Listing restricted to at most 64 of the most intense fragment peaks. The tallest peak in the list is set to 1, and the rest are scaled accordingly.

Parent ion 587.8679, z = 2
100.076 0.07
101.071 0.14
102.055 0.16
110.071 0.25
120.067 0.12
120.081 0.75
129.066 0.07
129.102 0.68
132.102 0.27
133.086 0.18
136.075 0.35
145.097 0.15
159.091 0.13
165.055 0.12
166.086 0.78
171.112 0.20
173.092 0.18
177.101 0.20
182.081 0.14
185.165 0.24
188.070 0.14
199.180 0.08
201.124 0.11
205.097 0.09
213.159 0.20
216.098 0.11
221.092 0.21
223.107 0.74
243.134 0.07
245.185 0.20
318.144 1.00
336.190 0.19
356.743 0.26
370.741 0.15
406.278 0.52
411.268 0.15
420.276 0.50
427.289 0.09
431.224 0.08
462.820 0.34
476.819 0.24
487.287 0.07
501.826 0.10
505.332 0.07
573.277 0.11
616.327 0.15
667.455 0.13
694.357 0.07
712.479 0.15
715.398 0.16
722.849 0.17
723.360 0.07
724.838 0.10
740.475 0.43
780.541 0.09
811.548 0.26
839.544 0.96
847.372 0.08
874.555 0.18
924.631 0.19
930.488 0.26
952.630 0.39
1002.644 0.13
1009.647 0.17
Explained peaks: 839.544 = b8, 166.086 = y1, 120.081 = imm F, 223.107 = y2, 420.276 = b8++, 740.475 = b7, 952.630 = b9, 811.548 = a8, 476.819 = b9++, 185.165 = IV-CO internal, 171.112 = IG internal, 213.159 = IV internal, 924.631 = a9, 336.190 = y3, 874.555 = y8, 173.092 = b2, 1009.647 = b10, 411.268 = b8-H2O++, 145.097 = a2, 712.479 = a7, 370.741 = b7++, 1002.644 = y9, 501.826 = y9++, 205.097 = y2-H2O, 505.332 = b10++
Top candidate: ATKGRLIVIGF, probability 99%
Mods: none
Molecular formula: C55H95N15O13
From protein: Prostaglandin reductase 3 (PTGR3, Q8N4Q0)
Location: 261-271
Protein's organism: Homo sapiens
Observed mass: 1173.721 Da
Residues whose order the peaks leave open: A1-T2, G4-I7

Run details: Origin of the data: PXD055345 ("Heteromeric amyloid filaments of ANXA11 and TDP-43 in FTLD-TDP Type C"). Sample source (organism): Homo sapiens. Recorded for this sample: material: prefrontal cortex, sarkosyl-insoluble filament extract; clinical group: FTLD-TDP type C; extract: sarkosyl-insoluble, chymotrypsin digest; fraction: 4. Proteins were cut into peptides with chymotrypsin. Setup: Q Exactive Plus, HCD.